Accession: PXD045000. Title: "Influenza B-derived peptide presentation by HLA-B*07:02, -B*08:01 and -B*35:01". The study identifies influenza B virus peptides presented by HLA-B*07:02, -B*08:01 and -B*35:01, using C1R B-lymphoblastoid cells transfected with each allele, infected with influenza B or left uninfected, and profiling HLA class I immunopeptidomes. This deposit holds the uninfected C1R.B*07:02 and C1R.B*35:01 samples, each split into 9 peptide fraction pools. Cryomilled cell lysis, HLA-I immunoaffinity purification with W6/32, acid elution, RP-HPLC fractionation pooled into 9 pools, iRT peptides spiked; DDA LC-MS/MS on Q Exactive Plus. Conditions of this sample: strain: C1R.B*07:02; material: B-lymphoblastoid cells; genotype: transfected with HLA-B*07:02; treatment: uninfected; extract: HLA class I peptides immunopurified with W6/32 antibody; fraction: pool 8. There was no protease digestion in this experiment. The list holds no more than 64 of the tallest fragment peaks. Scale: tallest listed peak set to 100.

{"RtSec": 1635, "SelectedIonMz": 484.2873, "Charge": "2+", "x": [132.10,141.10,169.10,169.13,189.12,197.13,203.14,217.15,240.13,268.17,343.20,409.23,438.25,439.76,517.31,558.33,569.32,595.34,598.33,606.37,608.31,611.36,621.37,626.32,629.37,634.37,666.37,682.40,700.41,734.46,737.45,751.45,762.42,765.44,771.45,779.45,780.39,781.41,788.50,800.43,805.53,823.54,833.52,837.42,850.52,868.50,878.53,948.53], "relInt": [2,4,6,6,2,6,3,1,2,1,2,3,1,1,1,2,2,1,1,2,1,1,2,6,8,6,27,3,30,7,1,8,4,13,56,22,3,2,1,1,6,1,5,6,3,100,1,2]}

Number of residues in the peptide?
Peptide length = 11 residues.

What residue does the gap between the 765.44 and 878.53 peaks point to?
Gap 113.09: leucine or isoleucine (L/I), residue mass 113.08.

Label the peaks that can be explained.
203.14  y2
558.33  y6
629.37  y7
700.41  y8
771.45  y9
868.50  y10
197.13  b2
268.17  b3
765.44  b9
878.53  b10
439.76  b10++
169.13  a2
141.10  internal PA-CO
169.10  internal PA
240.13  internal PAA

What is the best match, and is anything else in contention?
VPAAARAGAIA
Estimated confidence: 99%

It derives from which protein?
Putative ribosomal protein uL10-like (RPLP0P6, Q8NHW5), residues 107 to 117; the same sequence is also encoded elsewhere (other genes: 1).

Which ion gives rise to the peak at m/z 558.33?
That's y6 at m/z 558.33, in other words the last 6 residues (RAGAIA), charge 1+.